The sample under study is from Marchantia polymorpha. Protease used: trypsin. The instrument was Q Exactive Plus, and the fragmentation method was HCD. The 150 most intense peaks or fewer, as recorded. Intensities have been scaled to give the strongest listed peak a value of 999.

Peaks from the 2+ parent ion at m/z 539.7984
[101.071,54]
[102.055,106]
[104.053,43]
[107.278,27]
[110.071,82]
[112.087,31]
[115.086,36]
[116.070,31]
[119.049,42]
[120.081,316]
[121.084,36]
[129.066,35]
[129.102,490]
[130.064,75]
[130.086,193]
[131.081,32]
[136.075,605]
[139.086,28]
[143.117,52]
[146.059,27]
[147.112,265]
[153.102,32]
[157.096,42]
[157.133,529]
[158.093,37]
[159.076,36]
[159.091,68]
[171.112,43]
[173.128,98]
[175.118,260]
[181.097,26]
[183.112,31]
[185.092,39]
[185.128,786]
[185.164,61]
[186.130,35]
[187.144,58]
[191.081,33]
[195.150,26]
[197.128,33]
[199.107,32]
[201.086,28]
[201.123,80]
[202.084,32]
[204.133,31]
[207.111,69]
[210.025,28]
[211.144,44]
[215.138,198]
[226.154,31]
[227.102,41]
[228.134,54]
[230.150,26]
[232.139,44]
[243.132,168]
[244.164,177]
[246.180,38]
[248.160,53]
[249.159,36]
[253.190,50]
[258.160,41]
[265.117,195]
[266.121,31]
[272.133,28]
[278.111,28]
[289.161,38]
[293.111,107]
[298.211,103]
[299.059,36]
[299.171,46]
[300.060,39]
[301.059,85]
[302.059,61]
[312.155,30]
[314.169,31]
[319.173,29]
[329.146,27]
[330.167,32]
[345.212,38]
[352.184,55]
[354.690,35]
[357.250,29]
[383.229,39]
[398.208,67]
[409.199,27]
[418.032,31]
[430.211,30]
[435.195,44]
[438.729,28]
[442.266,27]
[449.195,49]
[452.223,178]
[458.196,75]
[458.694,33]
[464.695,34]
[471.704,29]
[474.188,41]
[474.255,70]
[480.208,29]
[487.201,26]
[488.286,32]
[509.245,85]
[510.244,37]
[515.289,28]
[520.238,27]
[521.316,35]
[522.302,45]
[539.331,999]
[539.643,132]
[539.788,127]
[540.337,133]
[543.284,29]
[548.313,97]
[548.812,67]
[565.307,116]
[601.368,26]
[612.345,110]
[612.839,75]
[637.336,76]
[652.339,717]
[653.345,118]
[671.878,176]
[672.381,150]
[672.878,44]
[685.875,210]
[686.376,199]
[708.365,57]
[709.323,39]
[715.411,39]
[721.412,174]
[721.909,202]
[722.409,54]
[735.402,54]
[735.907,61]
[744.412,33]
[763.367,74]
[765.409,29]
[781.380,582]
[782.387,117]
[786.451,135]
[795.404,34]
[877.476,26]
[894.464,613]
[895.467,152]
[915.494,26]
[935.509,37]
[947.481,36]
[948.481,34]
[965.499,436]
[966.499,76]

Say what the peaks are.
175.12 = y1, 289.16 = y2, 452.22 = y3, 565.31 = y4, 652.34 = y5, 781.38 = y6, 894.46 = y7, 965.50 = y8, 185.13 = b2, 298.21 = b3, 158.09 = y1-NH3, 272.13 = y2-NH3, 435.20 = y3-NH3, 763.37 = y6-H2O, 438.73 = y7-H2O^2, 157.13 = a2, 173.13 = SI-CO internal, 183.11 = SI-H2O internal, 201.12 = SI internal, 215.14 = LE-CO internal, 243.13 = LE internal, 278.11 = YN internal, 312.16 = LES-H2O internal, 314.17 = ALE internal, 330.17 = LES internal, 102.06 = imm E, 112.09 = imm R-NH3, 136.08 = imm Y, 186.13 = b2 M+1, 653.35 = y5 M+1, 782.39 = y6 M+1, 895.47 = y7 M+1, 966.50 = y8 M+1

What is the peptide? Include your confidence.
IALESIYNR
Certainty: secure, 99%

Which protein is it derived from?
Uncharacterized protein (AXG93_1543s1310, A0A176VXG7), residues 275 to 283; number of other genes with the same peptide: 1.

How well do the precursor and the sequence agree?
From the calculated m/z, 539.7982, an error of +0.4 ppm follows.

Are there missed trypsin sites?
None present.